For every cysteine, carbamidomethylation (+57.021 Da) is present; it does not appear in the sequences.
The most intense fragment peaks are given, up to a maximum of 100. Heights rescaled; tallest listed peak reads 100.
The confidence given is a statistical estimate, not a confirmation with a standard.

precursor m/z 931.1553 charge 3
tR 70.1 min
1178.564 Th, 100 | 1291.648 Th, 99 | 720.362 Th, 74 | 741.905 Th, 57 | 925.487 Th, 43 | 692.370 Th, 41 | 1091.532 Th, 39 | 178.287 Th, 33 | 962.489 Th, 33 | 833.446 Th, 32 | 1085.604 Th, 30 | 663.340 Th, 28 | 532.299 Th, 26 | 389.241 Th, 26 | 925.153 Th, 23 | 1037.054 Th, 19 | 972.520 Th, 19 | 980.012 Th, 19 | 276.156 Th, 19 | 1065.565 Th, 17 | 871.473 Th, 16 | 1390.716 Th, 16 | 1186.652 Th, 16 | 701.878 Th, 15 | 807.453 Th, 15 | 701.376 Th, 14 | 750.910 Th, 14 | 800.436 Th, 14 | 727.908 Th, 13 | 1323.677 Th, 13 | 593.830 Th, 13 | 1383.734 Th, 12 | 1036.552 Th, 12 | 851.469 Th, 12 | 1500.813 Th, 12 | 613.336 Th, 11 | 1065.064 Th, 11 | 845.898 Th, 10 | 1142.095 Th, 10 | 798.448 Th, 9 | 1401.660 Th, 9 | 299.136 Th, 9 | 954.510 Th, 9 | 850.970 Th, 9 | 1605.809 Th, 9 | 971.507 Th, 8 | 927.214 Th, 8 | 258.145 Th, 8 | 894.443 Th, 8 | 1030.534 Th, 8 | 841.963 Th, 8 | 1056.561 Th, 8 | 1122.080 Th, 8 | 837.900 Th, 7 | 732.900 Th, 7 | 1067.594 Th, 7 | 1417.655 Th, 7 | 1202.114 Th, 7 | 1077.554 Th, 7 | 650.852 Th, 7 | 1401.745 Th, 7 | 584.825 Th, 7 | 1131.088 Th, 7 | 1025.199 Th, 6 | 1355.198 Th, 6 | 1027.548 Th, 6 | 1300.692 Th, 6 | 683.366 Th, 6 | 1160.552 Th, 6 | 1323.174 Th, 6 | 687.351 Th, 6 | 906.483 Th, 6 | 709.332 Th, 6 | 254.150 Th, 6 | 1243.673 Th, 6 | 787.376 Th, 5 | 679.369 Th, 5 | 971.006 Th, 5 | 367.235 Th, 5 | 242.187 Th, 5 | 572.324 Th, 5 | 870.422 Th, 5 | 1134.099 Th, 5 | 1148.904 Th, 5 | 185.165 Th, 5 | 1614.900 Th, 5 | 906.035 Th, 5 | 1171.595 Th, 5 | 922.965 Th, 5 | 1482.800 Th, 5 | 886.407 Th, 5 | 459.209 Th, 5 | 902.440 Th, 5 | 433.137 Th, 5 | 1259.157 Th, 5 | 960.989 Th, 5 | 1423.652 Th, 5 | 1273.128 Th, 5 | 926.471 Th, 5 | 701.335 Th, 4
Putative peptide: GKPQNLRSPHQASVLGIGFCPEDRK
Est. probability: 90%
Alternative assignments: none
Theoretical neutral mass: 2790.4348 Da
Precursor mass error: +3.3 ppm
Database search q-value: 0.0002
Source protein: Galactofuranose transporter ATP-binding protein YtfR (ytfR, P63299)
Organism: Escherichia coli
Neutral mass: 2790.444 Da
Explained peaks:
258.145 → int(ASV)
613.336 → b_11-H2O++
687.351 → y_12-NH3++
692.370 → b_13-H2O++
701.376 → b_13++
701.878 → b_13++ isotope
741.905 → b_14-H2O++
750.910 → b_14++
798.448 → b_15-H2O++
807.453 → b_15++
925.153 → precursor-H2O+++
925.487 → precursor-NH3+++
1065.565 → b_20-H2O++
1077.554 → y_19++
1134.099 → y_20++
1160.552 → y_10-H2O+
1178.564 → y_10+
1243.673 → b_11+
1291.648 → y_11+
1323.174 → b_24++
1323.677 → b_24++ isotope
1383.734 → b_13-H2O+
1390.716 → y_12+
1401.745 → b_13+
1482.800 → b_14-H2O+
1500.813 → b_14+

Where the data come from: Organism: Escherichia coli. Conditions of this sample: fraction: peptide SEC fraction 6. Proteins were proteolysed with trypsin. The mass spectrometer used was Orbitrap Fusion Lumos, with HCD as the fragmentation method.